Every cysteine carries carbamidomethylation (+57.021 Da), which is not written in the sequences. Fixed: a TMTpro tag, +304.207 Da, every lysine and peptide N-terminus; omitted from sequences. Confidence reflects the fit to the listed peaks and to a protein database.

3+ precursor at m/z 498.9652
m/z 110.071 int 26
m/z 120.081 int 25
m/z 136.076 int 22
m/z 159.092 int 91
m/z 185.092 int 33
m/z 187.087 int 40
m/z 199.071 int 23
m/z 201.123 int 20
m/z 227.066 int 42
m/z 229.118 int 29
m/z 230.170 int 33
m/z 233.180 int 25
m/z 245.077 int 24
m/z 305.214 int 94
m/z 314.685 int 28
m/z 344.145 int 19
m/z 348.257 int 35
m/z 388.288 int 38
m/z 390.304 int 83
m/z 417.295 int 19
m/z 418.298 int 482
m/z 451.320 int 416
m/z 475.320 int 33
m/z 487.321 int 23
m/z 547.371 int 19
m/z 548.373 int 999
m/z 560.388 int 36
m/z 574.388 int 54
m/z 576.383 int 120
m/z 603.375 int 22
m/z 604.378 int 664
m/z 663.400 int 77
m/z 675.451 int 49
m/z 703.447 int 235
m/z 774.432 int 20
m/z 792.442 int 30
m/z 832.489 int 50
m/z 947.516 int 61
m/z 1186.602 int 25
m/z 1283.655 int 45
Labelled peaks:
  548.373 y2
  604.378 b2
  418.298 b1
  451.320 y1
  703.447 b3
  576.383 a2
  305.214 intact tag
  159.092 imm W
  390.304 a1
  663.400 y3
  947.516 b5
  832.489 b4
  675.451 a3
  227.066 internal ED-H2O
  792.442 y4
  229.118 internal VE
  245.077 internal ED
  201.123 internal VE-CO
  774.432 y4-H2O
  344.145 internal VED
Suggested sequence: LWVEDPK 99%
Chemical formula: C58[13C]14H113N11[15N]4O18 | Monoisotopic mass: 1493.8739 Da | Intensity explained: 86% | Cleavages seen: 6 of 6 | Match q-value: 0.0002 | Precursor neutral mass: 1493.874 Da | Residues the ladder does not order: none

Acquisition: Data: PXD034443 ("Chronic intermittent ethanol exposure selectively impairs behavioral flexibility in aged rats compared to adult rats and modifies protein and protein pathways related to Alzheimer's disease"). Sample organism: Rattus norvegicus. Sample conditions: material: hippocampus; time: aged (70 weeks old at start); tmt mix: ethanol gavage and water gavage rats; fraction: 7. The peptides result from digestion with trypsin. Mass spectrometer: Q Exactive HF.